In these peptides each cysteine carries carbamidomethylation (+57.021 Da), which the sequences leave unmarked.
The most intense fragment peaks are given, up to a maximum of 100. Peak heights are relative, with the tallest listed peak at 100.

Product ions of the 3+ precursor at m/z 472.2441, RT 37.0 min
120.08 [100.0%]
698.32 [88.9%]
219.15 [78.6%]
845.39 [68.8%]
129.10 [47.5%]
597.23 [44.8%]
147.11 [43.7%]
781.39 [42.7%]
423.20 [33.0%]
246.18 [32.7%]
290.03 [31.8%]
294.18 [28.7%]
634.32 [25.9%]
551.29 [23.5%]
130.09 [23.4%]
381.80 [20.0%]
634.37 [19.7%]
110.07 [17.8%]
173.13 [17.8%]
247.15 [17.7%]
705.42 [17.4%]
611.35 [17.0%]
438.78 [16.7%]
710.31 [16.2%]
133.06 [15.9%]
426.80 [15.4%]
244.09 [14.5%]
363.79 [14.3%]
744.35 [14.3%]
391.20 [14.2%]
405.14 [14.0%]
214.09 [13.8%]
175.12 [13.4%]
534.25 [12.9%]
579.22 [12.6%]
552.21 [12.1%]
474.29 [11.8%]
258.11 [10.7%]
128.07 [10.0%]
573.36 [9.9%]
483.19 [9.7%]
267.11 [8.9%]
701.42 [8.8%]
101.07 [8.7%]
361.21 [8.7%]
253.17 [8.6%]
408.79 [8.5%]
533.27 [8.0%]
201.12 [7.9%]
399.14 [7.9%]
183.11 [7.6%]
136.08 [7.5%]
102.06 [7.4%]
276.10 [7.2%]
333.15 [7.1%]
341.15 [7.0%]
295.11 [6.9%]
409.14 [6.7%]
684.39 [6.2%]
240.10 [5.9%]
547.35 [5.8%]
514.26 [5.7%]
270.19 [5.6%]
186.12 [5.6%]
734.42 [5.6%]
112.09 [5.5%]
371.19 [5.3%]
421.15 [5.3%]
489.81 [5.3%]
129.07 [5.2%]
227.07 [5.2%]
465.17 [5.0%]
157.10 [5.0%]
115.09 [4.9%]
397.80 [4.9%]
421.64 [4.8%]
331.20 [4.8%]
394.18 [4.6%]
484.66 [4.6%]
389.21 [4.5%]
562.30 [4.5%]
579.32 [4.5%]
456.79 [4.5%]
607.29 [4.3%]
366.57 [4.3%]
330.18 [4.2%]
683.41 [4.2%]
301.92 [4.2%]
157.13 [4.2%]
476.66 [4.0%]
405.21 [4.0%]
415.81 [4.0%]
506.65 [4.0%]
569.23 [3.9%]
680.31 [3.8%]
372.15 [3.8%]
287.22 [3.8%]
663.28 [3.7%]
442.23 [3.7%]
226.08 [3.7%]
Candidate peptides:
1. HEDTNLASSTIVK, confident
Elemental formula: C59H99N17O23
Precursor mass error: +0.4 ppm
Intensity explained: 21%
Backbone bonds with an ion: 7 of 12
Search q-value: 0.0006
Source protein: Beta-arrestin-2 (ARRB2, P32121)
Protein positions: 296-308
Taxon: Homo sapiens
Observed mass: 1413.710 Da
Stretches of unproven order: H1-E2, D3-T4, A7-S8, S9-I11
Annotation:
y1-H2O 129.10
b5 597.23
y1 147.11
y2 246.18
y1-NH3 130.09
imm(H) 110.07
y7 705.42
b6 710.31
b5-H2O 579.22
b4 483.19
b2 267.11
imm(E) 102.06
y5 547.35
b4-H2O 465.17
a5 569.23

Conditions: Sampled organism(s): Homo sapiens. Sample details: time: 3 h; method: label-free. enzyme=trypsin. Precursors were fragmented using HCD.